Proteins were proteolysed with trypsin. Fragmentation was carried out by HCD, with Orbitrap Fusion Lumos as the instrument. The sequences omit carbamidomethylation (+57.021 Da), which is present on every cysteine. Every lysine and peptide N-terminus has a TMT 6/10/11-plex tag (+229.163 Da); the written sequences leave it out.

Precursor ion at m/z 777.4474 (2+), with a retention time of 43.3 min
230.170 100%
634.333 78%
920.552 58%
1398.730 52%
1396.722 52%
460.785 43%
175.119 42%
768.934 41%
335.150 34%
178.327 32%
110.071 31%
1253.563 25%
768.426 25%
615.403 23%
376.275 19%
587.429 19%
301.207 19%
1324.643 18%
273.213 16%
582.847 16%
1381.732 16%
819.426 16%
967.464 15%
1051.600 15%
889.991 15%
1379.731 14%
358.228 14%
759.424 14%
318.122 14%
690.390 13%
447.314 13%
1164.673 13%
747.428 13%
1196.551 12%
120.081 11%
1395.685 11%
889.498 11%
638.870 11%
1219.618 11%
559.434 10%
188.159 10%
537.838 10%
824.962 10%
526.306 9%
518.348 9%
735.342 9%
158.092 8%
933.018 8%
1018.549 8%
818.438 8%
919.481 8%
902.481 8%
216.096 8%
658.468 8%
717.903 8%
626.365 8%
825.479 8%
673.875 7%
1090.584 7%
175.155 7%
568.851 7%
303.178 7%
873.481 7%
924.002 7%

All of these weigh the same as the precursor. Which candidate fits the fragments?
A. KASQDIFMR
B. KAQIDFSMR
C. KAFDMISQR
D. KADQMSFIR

C = KAFDMISQR.

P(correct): 0.99
Marked peaks:
y(1) +R	175.119
y(2) +Q	303.178
y(5) +MIS	634.333
y(8) +AFD	967.464
b(1) +K	587.429
b(2) +A	658.468
b(4) +FD	920.552
b(4)++	460.785
b(5) +M	1051.600
b(5)++	526.306
b(6) +I	1164.673
b(6)++	582.847
b(7)++ +S	626.365
b(8)++ +Q	690.390
y(1)-NH3	158.092
a(1)	559.434
parent-NH3++	768.934
Imm-F	120.081
cleaved tag	230.170